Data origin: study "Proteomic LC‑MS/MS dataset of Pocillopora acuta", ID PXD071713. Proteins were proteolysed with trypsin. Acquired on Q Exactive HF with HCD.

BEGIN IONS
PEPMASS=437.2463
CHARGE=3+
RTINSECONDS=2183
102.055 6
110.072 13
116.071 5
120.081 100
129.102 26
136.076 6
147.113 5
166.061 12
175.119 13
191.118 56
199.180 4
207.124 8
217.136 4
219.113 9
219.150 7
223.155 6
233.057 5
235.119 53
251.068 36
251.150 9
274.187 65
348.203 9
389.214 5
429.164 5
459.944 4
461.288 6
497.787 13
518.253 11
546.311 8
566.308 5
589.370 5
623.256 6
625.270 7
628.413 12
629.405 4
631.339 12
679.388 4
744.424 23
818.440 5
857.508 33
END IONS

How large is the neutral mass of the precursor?
The neutral mass is 1308.717 Da, from (m/z − 1.00728) × 3.

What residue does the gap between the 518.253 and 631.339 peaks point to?
The residue mass of leucine or isoleucine (L/I) is 113.084, which matches the gap of 113.086.

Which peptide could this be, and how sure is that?
AFPHLLIEDVR [very strong, 99%]

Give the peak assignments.
175.119 y1 | 274.187 y2 | 389.214 y3 | 518.253 y4 | 631.339 y5 | 744.424 y6 | 857.508 y7 | 497.787 y8²⁺ | 546.311 y9²⁺ | 219.113 b2 | 566.308 b5 | 679.388 b6 | 191.118 a2 | 207.124 int PH-CO | 223.155 int HL-CO | 235.119 int PH | 251.150 int HL | 348.203 int PHL | 461.288 int PHLL | 102.055 imm E | 110.072 imm H | 120.081 imm F